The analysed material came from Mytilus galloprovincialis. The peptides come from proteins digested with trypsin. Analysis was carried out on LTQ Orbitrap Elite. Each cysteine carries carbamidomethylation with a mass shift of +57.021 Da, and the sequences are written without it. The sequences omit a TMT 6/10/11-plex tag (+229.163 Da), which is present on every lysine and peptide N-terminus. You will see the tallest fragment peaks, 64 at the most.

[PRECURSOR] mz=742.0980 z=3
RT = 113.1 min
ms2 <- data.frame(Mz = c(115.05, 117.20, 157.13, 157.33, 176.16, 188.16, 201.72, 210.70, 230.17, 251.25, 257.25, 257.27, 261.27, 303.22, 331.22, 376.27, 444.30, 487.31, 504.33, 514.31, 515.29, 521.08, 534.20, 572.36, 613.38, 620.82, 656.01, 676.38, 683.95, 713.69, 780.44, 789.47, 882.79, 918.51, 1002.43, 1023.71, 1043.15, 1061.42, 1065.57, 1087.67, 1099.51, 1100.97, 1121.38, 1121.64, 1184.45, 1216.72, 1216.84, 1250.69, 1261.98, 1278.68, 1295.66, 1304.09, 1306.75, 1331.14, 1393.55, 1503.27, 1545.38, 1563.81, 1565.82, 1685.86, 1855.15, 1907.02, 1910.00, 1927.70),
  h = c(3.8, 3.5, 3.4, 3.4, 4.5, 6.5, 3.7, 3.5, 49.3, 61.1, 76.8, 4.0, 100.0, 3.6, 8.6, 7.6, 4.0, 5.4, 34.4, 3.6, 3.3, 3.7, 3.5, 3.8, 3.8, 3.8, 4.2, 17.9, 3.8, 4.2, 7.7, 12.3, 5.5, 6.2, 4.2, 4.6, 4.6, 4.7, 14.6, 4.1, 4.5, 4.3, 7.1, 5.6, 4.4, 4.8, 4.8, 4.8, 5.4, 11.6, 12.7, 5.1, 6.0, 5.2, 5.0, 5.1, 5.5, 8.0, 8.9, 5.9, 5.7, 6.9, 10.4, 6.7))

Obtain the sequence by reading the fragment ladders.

Precursor neutral mass is 2223.272 Da (m/z 742.0980, charge state 3+).

Starting from water plus a proton (19.018), the y series reads from the C-terminus:
y1 376.27: +357.25 = K(+229.16)
y2 504.33: +128.06 = Q
y4 676.38: +172.05 = a gap that could be D + G
y5 789.47: +113.09 = L/I
y6 918.51: +129.04 = E
y7 1065.57: +147.06 = F
y9 1295.66: +230.09 = a gap that could be E + T, or M + V
Taking the last y ion from MH+ leaves 928.62 = a gap that this step does not resolve

The b ions, taken from the N-terminus, build up from a proton (1.007):
b1 331.22: +330.21 = T with the terminal +229.16
b2 444.30: +113.08 = L/I
b3 572.36: +128.06 = Q

Given the precursor mass, the b ion at 572.36 and the y ion at 1295.66 break bonds that are 357.27 apart: K(+229.16)

What the steps support is TLQK<230.09>FEL<172.05>QK; they leave the rest open. Mass does not tell L from I, so L stands for either.

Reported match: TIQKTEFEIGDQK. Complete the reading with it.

The gap of 230.09 is TE, calculated 230.090.
The gap of 172.05 is GD, calculated 172.048.
Total: 2223.272 Da calculated, 2223.272 Da from the precursor.

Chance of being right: 0.99
Peaks accounted for:
376.27: y1 +K
504.33: y2 +Q
676.38: y4 +GD
789.47: y5 +I
918.51: y6 +E
1065.57: y7 +F
1295.66: y9 +TE
331.22: b1 +T
444.30: b2 +I
572.36: b3 +Q
1306.75: b7
487.31: y2-NH3
303.22: a1
230.17: intact tag